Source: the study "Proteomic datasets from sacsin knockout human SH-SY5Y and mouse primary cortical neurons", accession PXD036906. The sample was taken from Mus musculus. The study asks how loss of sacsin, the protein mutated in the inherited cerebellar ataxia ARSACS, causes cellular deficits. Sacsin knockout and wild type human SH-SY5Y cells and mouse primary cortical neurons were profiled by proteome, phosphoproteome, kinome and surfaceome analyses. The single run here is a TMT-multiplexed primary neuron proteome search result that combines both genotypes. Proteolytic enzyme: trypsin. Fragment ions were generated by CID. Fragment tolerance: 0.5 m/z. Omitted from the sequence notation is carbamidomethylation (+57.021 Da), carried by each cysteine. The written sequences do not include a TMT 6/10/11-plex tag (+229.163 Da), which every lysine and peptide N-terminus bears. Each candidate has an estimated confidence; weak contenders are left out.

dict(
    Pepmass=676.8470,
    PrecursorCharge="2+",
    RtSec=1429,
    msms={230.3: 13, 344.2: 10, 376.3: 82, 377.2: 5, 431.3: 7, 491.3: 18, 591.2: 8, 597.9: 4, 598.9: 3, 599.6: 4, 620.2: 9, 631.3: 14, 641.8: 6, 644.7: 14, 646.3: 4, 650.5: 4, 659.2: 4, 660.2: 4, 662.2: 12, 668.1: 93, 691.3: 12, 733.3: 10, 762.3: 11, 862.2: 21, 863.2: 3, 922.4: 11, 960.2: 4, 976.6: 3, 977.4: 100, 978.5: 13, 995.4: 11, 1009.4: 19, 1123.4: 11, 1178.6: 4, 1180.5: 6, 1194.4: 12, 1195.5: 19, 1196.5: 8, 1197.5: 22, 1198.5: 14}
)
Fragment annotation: {"b_7": 977.4, "p-H2O 2+": 668.1, "y_1": 376.3, "b_6": 862.2, "y_7": 1009.4, "y_2": 491.3, "b_7 isotope": 978.5, "b_4": 662.2, "y_4": 691.3, "y_5": 762.3, "y_6": 922.4, "b_5": 733.3, "b_1": 344.2, "y_3": 620.2, "b_3": 591.2, "b_2": 431.3, "y_1 isotope": 377.2, "b_6 isotope": 863.2}
Candidate peptides:
  NSCAAEDK: 0.99
Mods: only the fixed ones
Precursor error: -1.0 ppm
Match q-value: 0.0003
Protein: Glycine amidinotransferase, mitochondrial (Gatm, Q9D964)
Residues: 48-55
Protein's organism: Mus musculus
Precursor neutral mass: 1351.679 Da